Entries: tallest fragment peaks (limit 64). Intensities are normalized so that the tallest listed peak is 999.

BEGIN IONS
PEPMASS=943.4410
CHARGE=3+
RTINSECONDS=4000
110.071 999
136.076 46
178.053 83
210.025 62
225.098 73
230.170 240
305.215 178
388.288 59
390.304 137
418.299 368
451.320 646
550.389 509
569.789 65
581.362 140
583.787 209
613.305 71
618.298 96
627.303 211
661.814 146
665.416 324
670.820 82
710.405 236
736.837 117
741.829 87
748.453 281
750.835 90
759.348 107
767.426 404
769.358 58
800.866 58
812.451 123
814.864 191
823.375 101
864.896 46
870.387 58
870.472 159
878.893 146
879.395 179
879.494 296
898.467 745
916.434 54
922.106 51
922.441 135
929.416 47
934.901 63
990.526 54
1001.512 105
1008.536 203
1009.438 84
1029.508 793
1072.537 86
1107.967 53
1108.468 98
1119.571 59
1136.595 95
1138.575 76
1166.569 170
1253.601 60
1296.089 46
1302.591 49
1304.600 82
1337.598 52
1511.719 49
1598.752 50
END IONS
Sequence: [+304.2071]-IYEGMMHSSC[+57.0215]QQEMM[+15.9949]DVK[+304.2071]
Probability correct: 0.95
Could also be: none in contention
Modified residues: a TMTpro tag on the N-terminus, carbamidomethylation on C10, oxidation on M15 and a TMTpro tag on K18 | Error: +1.5 ppm | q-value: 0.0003 | Protein match: Acyl-protein thioesterase 1 (Lypla1, P97823) | Location: 202-219 | Organism: Mus musculus | Residues whose order the peaks leave open: E13-M14
Annotation:
m/z 110.071: immonium H
m/z 136.076: immonium Y
m/z 225.098: internal-HS
m/z 305.215: intact tag
m/z 390.304: a(1)
m/z 418.299: b(1)
m/z 451.320: y(1)
m/z 550.389: y(2)
m/z 581.362: b(2)
m/z 583.787: b(7)^2
m/z 618.298: b(8)-18^2
m/z 627.303: b(8)^2
m/z 661.814: b(9)-18^2
m/z 665.416: y(3)
m/z 670.820: b(9)^2
m/z 710.405: b(3)
m/z 741.829: b(10)-18^2
m/z 748.453: y(4)-64
m/z 750.835: b(10)^2
m/z 767.426: b(4)
m/z 812.451: y(4)
m/z 814.864: b(11)^2
m/z 870.387: b(12)-17^2
m/z 870.472: a(5)
m/z 878.893: b(12)^2
m/z 879.395: b(12)^2 iso1
m/z 879.494: y(5)-64
m/z 898.467: b(5)
m/z 922.106: precursor-64^3
m/z 922.441: precursor-64^3 iso1
m/z 934.901: b(13)-17^2
m/z 1001.512: a(6)
m/z 1008.536: y(6)-64
m/z 1029.508: b(6)
m/z 1072.537: y(6)
m/z 1136.595: y(7)-64
m/z 1138.575: a(7)
m/z 1166.569: b(7)
m/z 1253.601: b(8)
m/z 1511.719: y(10)-64
m/z 1598.752: y(11)-64

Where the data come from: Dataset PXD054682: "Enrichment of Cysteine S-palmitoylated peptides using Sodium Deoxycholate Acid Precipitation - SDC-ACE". Species listed for the study: Acyrthosiphon pisum and Mus musculus. Conditions of this sample: material: tissue membrane protein fraction (pooled TMT mix of six tissues); tmt channels: kidney, heart, brain, liver, brown adipose tissue, white adipose tissue (2 replicates each), tissue mixture; extract: SDC-ACE enriched de-palmitoylated peptides; method: TMTpro labelling, high pH RP fractionation, Orbitrap Exploris 480, HCD; fraction: high pH fraction 05. The digestion used trypsin. Fragmentation type: HCD.